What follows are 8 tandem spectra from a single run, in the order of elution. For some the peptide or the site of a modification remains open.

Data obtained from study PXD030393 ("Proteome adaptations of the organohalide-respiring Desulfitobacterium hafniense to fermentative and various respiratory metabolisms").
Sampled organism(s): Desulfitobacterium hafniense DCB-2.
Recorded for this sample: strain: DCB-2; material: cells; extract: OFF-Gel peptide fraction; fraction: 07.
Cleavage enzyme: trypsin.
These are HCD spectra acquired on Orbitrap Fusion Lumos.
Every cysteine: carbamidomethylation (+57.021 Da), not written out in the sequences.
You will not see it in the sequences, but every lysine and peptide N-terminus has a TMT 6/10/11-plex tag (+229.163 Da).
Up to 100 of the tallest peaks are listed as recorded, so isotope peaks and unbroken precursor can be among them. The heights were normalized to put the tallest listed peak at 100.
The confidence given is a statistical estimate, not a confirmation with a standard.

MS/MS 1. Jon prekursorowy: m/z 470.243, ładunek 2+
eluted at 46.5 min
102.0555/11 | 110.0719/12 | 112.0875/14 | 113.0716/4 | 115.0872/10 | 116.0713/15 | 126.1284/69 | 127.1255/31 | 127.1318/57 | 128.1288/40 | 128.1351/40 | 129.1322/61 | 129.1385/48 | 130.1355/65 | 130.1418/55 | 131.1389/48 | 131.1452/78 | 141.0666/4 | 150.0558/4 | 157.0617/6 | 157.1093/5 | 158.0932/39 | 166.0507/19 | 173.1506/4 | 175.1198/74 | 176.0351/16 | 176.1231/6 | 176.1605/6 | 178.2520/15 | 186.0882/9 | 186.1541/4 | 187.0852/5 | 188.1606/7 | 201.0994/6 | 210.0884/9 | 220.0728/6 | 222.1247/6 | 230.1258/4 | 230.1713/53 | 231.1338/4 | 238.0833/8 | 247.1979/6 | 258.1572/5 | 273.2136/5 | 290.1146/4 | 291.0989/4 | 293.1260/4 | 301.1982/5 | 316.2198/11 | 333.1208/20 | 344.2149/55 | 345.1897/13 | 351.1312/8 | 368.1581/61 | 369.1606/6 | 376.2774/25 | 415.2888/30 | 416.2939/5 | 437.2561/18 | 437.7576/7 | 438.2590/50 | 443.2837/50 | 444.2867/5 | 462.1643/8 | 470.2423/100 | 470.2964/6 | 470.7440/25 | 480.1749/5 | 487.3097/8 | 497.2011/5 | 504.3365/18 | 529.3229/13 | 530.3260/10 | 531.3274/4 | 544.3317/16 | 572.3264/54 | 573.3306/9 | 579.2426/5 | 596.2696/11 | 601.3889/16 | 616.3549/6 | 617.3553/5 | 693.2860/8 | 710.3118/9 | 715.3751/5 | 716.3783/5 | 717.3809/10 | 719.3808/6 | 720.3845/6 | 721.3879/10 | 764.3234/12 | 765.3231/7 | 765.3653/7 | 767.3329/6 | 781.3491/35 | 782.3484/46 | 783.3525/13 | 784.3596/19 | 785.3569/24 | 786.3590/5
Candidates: none found
Precursor neutral mass: 938.471 Da

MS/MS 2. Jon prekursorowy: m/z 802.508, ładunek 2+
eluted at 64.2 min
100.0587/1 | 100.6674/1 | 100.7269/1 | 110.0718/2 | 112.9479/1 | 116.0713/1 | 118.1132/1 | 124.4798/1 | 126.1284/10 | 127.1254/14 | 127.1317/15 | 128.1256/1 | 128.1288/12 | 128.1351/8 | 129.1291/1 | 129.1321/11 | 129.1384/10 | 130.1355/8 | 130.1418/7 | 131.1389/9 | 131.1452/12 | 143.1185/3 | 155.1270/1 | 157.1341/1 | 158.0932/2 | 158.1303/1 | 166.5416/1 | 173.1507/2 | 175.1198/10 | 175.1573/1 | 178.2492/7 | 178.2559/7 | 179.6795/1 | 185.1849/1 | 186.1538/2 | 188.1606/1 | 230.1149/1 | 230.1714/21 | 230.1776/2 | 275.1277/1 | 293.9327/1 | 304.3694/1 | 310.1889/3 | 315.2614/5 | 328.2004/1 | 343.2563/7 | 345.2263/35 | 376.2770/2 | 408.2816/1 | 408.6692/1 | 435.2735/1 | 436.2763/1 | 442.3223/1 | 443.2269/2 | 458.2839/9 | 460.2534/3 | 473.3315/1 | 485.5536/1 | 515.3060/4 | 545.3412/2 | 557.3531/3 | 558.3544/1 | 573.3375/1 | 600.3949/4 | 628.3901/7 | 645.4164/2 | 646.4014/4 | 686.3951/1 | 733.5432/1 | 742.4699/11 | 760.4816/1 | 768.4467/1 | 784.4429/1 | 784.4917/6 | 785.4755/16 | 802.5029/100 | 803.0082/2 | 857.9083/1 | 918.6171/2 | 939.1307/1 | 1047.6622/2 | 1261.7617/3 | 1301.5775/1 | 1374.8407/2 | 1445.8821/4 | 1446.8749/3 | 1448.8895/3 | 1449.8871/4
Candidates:
1. IVDEANKK | 90%
Calculated mass: 1602.9913 Da | Cleavages seen: 6 of 7 | Precursor neutral mass: 1603.001 Da
Marked peaks: precursor++ (802.5029); cleaved tag (230.1714); reporter ion (127.1317); reporter ion (127.1254); reporter ion (128.1288); reporter ion (131.1452); reporter ion (129.1321); reporter ion (129.1384); reporter ion (126.1284); reporter ion (131.1389); reporter ion (128.1351); reporter ion (130.1355); b1 (343.2563); reporter ion (130.1418); a1 (315.2614); b3 (557.3531); y7 (1261.7617); y4 (918.6171); precursor++ M+1 (803.0082); y1 (376.2770); y5 (1047.6622); y6-NH3++ (573.3375); y2 (733.5432); b4 (686.3951); reporter ion (128.1256); b2 (442.3223); b3 M+1 (558.3544); reporter ion (129.1291)

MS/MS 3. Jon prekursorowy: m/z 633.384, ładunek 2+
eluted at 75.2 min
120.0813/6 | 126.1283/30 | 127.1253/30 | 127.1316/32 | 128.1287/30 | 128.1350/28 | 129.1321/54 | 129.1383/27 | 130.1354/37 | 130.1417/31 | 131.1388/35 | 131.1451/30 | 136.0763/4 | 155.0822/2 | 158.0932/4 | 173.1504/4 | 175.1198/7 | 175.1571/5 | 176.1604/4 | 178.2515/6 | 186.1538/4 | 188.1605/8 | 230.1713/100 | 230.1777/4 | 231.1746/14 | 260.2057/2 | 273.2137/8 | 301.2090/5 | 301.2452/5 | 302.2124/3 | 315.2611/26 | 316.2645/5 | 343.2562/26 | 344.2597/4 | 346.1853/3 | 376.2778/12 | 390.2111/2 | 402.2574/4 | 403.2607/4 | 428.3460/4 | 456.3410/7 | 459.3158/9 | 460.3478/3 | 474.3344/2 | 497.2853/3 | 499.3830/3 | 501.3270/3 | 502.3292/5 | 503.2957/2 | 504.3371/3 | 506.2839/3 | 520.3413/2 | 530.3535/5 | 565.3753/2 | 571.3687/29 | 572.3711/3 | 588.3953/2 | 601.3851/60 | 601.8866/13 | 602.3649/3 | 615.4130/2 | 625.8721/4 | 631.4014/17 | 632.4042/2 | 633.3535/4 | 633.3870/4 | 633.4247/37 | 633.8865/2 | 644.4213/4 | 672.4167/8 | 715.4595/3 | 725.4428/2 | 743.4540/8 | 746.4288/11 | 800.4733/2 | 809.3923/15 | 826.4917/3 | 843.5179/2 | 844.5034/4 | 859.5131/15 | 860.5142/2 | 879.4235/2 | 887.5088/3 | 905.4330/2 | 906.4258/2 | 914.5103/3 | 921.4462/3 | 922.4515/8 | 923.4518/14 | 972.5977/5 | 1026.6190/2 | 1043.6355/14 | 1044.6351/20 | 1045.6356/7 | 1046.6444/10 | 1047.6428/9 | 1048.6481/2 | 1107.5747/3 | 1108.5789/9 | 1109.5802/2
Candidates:
1. ILDTAM(ox)K | 80%
Precursor neutral mass: 1264.753 Da
Marked peaks: cleaved tag (230.1713); precursor-CH4SO++ (601.3851); reporter ion (129.1321); reporter ion (130.1354); reporter ion (131.1388); reporter ion (127.1316); reporter ion (130.1417); reporter ion (126.1283); reporter ion (127.1253); reporter ion (131.1451); reporter ion (128.1287); b3 (571.3687); reporter ion (128.1350); reporter ion (129.1383); a1 (315.2611); b1 (343.2562); y4-CH4SO (631.4014); y6-CH4SO (859.5131); cleaved tag M+1 (231.1746); precursor-CH4SO++ M+1 (601.8866); y1 (376.2778); y5-CH4SO (746.4288); y2-CH4SO (459.3158); b5 (743.4540); b4 (672.4167); b2 (456.3410); a1 M+1 (316.2645); y3-CH4SO (530.3535); a2 (428.3460); b1 M+1 (344.2597); precursor++ (633.3870); a4 (644.4213); b6-CH4SO (826.4917); a5 (715.4595); y2-NH3 (506.2839); b3 M+1 (572.3711); precursor++ M+1 (633.8865); y4-CH4SO M+1 (632.4042); y6-CH4SO M+1 (860.5142); b5-H2O (725.4428)

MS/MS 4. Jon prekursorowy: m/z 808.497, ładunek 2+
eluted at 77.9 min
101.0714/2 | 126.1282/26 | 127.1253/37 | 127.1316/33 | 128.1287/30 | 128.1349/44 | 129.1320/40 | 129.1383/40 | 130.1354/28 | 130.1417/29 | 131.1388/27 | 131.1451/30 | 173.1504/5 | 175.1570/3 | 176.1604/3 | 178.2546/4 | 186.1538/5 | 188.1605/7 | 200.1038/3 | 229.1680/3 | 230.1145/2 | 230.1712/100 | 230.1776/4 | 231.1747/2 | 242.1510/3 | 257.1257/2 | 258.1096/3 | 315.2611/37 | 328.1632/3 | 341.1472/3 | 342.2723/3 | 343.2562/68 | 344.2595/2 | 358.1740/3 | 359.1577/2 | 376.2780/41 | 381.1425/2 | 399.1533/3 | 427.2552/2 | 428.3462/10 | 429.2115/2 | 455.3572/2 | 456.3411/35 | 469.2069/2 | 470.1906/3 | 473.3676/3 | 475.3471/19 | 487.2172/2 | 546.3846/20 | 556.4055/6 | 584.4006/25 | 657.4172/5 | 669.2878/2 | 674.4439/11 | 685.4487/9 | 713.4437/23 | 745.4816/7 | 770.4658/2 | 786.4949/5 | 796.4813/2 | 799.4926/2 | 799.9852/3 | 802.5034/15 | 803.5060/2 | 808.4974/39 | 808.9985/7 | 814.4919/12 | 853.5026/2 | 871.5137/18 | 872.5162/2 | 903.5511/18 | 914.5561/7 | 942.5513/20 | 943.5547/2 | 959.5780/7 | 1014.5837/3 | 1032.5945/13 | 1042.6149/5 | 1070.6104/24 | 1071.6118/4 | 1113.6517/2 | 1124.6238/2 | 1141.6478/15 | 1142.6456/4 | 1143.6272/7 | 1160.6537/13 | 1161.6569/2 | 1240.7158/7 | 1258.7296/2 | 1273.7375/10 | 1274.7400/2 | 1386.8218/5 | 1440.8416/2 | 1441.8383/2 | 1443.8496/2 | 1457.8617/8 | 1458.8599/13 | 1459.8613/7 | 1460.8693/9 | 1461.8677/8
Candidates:
1. LIQETGAQAVK | 99%
Calculated mass: 1614.9711 Da | Cleavages seen: 10 of 10 | Precursor neutral mass: 1614.979 Da
Marked peaks: cleaved tag (230.1712); b1 (343.2562); reporter ion (128.1349); y1 (376.2780); reporter ion (129.1320); reporter ion (129.1383); precursor++ (808.4974); reporter ion (127.1253); a1 (315.2611); b2 (456.3411); reporter ion (127.1316); reporter ion (131.1451); reporter ion (128.1287); reporter ion (130.1417); reporter ion (130.1354); reporter ion (131.1388); reporter ion (126.1282); b3 (584.4006); b8 (1070.6104); b4 (713.4437); b7 (942.5513); y3 (546.3846); y2 (475.3471); y7 (903.5511); b6 (871.5137); b9 (1141.6478); y6 (802.5034); y9 (1160.6537); y8 (1032.5945); b5 (814.4919); y4 (674.4439); y10 (1273.7375); a2 (428.3462); a4 (685.4487); a7 (914.5561); y5 (745.4816); b10 (1240.7158); y9-NH3 (1143.6272); precursor++ M+1 (808.9985); a3 (556.4055); a8 (1042.6149); y4-NH3 (657.4172); a5 (786.4949); b9 M+1 (1142.6456); b8 M+1 (1071.6118); precursor-NH3++ (799.9852); internal IQ (242.1510); internal QET-H2O (341.1472); internal QE (258.1096); y8-H2O (1014.5837); internal TGAQ (358.1740); internal GAQA (328.1632); internal AQ (200.1038); b1 M+1 (344.2595); b6-H2O (853.5026); precursor-H2O++ (799.4926); internal GAQ (257.1257); a9 (1113.6517); b5-H2O (796.4813); cleaved tag M+1 (231.1747); b9-NH3 (1124.6238); internal TGA (230.1145); imm(Q) (101.0714); b7 M+1 (943.5547); b6 M+1 (872.5162); y6 M+1 (803.5060); y9 M+1 (1161.6569); y10 M+1 (1274.7400); internal QET (359.1577)

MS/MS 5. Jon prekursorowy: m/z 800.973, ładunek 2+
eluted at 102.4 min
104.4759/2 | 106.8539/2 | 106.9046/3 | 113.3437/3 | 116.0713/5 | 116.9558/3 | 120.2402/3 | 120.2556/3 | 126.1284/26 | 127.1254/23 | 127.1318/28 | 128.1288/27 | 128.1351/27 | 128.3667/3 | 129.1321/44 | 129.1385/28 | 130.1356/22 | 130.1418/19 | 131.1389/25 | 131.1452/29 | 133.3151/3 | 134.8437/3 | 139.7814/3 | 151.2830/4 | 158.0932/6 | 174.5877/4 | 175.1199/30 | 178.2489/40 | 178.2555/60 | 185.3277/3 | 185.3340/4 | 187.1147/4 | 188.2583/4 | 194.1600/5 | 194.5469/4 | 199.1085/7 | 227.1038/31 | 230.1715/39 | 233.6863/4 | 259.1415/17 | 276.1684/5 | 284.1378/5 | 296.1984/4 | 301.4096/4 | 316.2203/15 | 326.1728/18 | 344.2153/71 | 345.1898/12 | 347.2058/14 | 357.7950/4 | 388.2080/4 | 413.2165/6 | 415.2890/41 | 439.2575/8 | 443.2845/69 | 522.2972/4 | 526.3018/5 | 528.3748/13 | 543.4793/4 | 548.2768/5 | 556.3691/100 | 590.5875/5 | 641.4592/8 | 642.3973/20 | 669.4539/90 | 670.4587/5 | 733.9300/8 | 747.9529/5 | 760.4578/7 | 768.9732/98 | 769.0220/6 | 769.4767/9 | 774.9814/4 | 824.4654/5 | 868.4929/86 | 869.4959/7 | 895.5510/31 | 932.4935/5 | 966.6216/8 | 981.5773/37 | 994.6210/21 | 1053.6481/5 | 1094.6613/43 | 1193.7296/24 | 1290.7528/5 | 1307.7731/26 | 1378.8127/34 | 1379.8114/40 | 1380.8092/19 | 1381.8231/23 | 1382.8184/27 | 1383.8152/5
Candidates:
1. NVIIPEVLM(ox)ATR | 98%
Calculated mass: 1599.9221 Da | Cleavages seen: 9 of 11 | Precursor neutral mass: 1599.931 Da
Marked peaks: b3 (556.3691); precursor-CH4SO++ (768.9732); b4 (669.4539); y8-CH4SO (868.4929); b1 (344.2153); b2 (443.2845); reporter ion (129.1321); y10-CH4SO (1094.6613); a2 (415.2890); cleaved tag (230.1715); y9-CH4SO (981.5773); b6 (895.5510); internal PE (227.1038); y1 (175.1199); reporter ion (131.1452); reporter ion (129.1385); reporter ion (127.1318); reporter ion (128.1351); reporter ion (128.1288); b10-H2O (1307.7731); reporter ion (126.1284); reporter ion (131.1389); y11-CH4SO (1193.7296); reporter ion (127.1254); reporter ion (130.1356); b7 (994.6210); y6-CH4SO (642.3973); reporter ion (130.1418); internal PEV (326.1728); y2-NH3 (259.1415); a1 (316.2203); y3 (347.2058); a3 (528.3748); y6-NH3++ (345.1898); precursor-CH4SO++ M+1 (769.4767); internal IPEV (439.2575); a7 (966.6216); a4 (641.4592); internal PE-CO (199.1085); y8-CH4SO M+1 (869.4959); y1-NH3 (158.0932); y2 (276.1684); b4 M+1 (670.4587); y8 (932.4935)

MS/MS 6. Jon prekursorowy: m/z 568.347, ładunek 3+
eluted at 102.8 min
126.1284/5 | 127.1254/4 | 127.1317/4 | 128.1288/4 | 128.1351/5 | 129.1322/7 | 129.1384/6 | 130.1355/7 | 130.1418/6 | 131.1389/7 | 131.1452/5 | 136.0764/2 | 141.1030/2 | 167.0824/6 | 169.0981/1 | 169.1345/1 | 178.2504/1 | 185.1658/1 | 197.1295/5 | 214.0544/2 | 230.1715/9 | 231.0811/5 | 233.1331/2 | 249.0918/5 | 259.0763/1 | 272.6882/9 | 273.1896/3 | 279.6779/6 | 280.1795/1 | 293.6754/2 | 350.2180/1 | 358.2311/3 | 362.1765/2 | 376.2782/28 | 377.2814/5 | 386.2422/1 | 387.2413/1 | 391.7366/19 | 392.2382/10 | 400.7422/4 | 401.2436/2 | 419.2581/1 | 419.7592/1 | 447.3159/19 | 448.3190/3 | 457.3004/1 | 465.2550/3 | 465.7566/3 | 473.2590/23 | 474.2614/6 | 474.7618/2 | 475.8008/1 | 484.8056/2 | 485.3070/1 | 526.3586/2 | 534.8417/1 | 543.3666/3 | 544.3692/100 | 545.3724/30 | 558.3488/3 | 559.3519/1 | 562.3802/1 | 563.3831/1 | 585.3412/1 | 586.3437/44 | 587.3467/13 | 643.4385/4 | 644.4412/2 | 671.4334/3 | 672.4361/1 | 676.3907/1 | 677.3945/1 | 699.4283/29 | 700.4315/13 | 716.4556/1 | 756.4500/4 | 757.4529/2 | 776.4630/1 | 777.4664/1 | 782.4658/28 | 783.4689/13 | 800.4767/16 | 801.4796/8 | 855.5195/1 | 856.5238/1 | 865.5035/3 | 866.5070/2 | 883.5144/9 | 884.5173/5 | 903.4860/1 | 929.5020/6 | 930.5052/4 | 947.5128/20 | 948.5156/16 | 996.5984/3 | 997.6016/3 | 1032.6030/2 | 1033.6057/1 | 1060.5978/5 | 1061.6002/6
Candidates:
1. QDIITM(ox)LVPAK | 99%
Calculated mass: 1702.0105 Da | Cleavages seen: 10 of 10 | Precursor neutral mass: 1702.019 Da
Marked peaks: y3 (544.3692); b3 (586.3437); y3 M+1 (545.3724); b4 (699.4283); b5-H2O (782.4658); y1 (376.2782); b2 (473.2590); b6 (947.5128); y2 (447.3159); b5 (800.4767); b6 M+1 (948.5156); b5-H2O M+1 (783.4689); b3 M+1 (587.3467); b4 M+1 (700.4315); cleaved tag (230.1715); y3++ (272.6882); b6-CH4SO (883.5144); b5 M+1 (801.4796); reporter ion (130.1355); reporter ion (131.1389); reporter ion (129.1322); reporter ion (130.1418); b2 M+1 (474.2614); reporter ion (129.1384); b6-H2O (929.5020); b7 M+1 (1061.6002); internal TM(ox)-H2O (231.0811); b7 (1060.5978); reporter ion (128.1351); reporter ion (126.1284); b6-CH4SO M+1 (884.5173); internal TM(ox) (249.0918); internal VP (197.1295); reporter ion (131.1452); y1 M+1 (377.2814); reporter ion (127.1317); reporter ion (127.1254); b6-H2O M+1 (930.5052); y4 (643.4385); reporter ion (128.1288); y2 M+1 (448.3190); a4 (671.4334); b7-CH4SO (996.5984); a3 (558.3488); b7-CH4SO M+1 (997.6016); y3++ M+1 (273.1896); b1 (358.2311); internal ITM(ox) (362.1765); internal PA-CO (141.1030); y3-H2O (526.3586); a7 (1032.6030); y4 M+1 (644.4412); a4 M+1 (672.4361); a7 M+1 (1033.6057); internal VP-CO (169.1345); a3 M+1 (559.3519); internal PA (169.0981)

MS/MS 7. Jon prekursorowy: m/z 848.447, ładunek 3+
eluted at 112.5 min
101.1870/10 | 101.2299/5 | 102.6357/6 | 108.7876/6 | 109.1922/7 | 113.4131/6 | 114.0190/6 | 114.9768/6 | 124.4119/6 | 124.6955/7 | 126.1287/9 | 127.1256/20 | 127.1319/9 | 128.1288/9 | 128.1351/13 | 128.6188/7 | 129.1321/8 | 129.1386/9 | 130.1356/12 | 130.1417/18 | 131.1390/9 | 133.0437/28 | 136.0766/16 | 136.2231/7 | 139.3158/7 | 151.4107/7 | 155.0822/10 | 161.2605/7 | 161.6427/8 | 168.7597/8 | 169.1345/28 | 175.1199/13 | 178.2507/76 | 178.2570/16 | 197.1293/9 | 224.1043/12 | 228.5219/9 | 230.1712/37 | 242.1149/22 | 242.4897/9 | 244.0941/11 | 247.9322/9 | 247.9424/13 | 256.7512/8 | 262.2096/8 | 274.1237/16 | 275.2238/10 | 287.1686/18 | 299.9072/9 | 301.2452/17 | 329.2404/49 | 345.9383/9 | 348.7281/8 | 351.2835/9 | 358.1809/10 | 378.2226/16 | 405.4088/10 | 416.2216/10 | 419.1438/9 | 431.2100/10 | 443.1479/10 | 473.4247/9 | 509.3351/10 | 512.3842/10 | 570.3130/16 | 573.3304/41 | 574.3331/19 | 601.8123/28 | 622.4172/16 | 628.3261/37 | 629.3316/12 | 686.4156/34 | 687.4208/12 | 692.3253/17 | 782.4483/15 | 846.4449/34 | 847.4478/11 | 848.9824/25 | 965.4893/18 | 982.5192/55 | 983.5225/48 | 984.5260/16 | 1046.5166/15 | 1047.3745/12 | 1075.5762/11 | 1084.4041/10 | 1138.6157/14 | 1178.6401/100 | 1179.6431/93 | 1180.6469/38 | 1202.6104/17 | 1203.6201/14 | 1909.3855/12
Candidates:
1. VPM(ox)ICLNEVPVPGSLPM(ox)CIR | 90%
Calculated mass: 2542.2983 Da | Cleavages seen: 8 of 19 | Precursor neutral mass: 2542.319 Da
Marked peaks: y11-CH4SO (1178.6401); y11-CH4SO M+1 (1179.6431); y9-CH4SO (982.5192); b1 (329.2404); y9-CH4SO M+1 (983.5225); b3 (573.3304); y11-CH4SO M+2 (1180.6469); y5-CH4SO (628.3261); cleaved tag (230.1712); b4 (686.4156); b5 (846.4449); imm(C(cam)) (133.0437); internal PGS (242.1149); reporter ion (127.1256); b3 M+1 (574.3331); reporter ion (130.1417); b8 (1202.6104); a1 (301.2452); y5 (692.3253); b4-CH4SO (622.4172); y9-CH4SO M+2 (984.5260); b5-CH4SO (782.4483); y9 (1046.5166); b8 M+1 (1203.6201); b8-CH4SO (1138.6157); y1 (175.1199); reporter ion (128.1351); b4 M+1 (687.4208); reporter ion (130.1356); internal PGS-H2O (224.1043); y5-CH4SO M+1 (629.3316); b5 M+1 (847.4478); y3-NH3 (431.2100); internal PM(ox)I (358.1809); b3-CH4SO (509.3351); reporter ion (131.1390); reporter ion (126.1287); reporter ion (128.1288); reporter ion (127.1319); reporter ion (129.1386); reporter ion (129.1321)

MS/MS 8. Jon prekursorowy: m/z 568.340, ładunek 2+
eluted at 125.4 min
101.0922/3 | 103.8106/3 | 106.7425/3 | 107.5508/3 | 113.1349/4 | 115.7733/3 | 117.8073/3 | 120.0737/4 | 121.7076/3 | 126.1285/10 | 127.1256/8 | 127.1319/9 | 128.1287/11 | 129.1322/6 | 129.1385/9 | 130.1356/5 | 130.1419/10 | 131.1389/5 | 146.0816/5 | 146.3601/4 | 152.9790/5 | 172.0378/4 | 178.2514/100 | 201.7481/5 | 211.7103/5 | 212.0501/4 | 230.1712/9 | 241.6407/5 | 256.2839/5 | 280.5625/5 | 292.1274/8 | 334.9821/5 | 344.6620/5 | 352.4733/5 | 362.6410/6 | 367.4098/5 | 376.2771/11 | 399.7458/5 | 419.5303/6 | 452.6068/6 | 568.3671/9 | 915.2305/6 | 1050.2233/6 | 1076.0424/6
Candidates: no confident match
Precursor neutral mass: 1134.665 Da